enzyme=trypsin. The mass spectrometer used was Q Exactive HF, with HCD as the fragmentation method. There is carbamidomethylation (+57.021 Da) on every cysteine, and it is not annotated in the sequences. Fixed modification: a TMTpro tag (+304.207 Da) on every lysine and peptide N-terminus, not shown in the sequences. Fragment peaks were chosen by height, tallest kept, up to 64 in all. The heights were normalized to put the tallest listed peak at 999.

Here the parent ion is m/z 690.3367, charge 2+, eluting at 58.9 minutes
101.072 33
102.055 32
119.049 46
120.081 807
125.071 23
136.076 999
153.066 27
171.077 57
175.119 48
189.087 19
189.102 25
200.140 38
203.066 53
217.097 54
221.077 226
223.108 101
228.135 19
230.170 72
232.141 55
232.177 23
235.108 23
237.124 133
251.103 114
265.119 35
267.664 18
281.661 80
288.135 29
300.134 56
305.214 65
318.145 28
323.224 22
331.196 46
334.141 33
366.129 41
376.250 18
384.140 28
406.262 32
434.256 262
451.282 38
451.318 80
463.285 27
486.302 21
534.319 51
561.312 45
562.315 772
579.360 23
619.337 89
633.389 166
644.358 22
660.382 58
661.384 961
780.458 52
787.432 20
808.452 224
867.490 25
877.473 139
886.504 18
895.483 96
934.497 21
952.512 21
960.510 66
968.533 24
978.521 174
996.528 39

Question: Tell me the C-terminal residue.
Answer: D, aspartate.

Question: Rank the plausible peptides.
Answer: EQVFSTYSD - 0.99

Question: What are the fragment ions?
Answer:
101.072 → imm(Q)
102.055 → imm(E)
120.081 → imm(F)
136.076 → imm(Y)
171.077 → int ST-H2O
189.087 → int ST
200.140 → int QV-CO
203.066 → y2-H2O
217.097 → int FS-H2O
221.077 → y2
223.108 → int YS-CO
228.135 → int QV
235.108 → int FS
237.124 → int TY-CO
251.103 → int YS
265.119 → int TY
305.214 → cleaved tag
366.129 → y3-H2O
384.140 → y3
406.262 → a1
434.256 → b1
534.319 → a2
562.315 → b2
633.389 → a3
644.358 → b3-NH3
661.384 → b3
780.458 → a4
808.452 → b4
867.490 → a5
877.473 → b5-H2O
895.483 → b5
968.533 → a6
978.521 → b6-H2O
996.528 → b6

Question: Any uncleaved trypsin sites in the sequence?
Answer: None present.